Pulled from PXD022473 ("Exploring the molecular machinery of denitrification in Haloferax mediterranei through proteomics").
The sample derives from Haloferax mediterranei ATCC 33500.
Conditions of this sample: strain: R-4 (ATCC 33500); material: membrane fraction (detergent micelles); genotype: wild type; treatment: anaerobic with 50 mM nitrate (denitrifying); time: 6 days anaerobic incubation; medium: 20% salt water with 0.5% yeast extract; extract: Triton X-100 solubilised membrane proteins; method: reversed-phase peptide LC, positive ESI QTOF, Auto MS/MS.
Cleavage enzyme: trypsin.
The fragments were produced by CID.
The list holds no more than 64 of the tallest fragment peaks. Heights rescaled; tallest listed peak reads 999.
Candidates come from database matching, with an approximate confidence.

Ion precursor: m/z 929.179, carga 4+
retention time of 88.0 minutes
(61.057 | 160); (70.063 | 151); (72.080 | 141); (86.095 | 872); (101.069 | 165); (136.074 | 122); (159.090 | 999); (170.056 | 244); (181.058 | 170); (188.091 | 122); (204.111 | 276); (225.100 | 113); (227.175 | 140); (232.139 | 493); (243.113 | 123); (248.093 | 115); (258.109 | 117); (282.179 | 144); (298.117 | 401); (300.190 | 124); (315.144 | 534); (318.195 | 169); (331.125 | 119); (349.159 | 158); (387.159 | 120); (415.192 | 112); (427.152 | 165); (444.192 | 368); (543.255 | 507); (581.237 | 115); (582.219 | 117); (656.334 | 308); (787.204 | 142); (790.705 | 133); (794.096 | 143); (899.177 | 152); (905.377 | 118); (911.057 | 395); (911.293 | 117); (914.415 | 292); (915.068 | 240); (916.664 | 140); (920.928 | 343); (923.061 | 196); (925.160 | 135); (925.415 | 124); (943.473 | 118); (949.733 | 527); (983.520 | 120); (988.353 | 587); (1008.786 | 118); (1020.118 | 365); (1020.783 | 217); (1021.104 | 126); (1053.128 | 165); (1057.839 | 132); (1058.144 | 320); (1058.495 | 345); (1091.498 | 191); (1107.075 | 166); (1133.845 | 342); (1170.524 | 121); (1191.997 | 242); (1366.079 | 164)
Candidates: {"WQEVILVDPNHPAIQNDDDLNWIC(cam)NDDHDGR": "90%"}
Mods: carbamidomethylation on C24
Molecular formula: C159H233N47O55S
Theoretical neutral mass: 3712.6601 Da
Backbone bonds with an ion: 8 of 30
Protein match: Large ribosomal subunit protein eL15 (rpl15A, I3R1Z8)
Taxon: Haloferax mediterranei
Neutral mass: 3712.687 Da
Matched peaks:
70.063: imm. P
72.080: imm. V
86.095: imm. L/I
159.090: imm. W
227.175: int(IL)
232.139: y(2)
258.109: int(QE)
282.179: int(PAI)
298.117: b(2)-17
315.144: b(2)
349.159: int(PNH)
444.192: b(3)
543.255: b(4)
581.237: y(5)-18
582.219: y(5)-17
656.334: b(5)
911.057: y(23)^3
983.520: b(8)
988.353: y(8)
1020.118: y(26)^3
1091.498: b(19)-18^2
1133.845: y(29)^3
1191.997: y(20)^2
1366.079: y(23)^2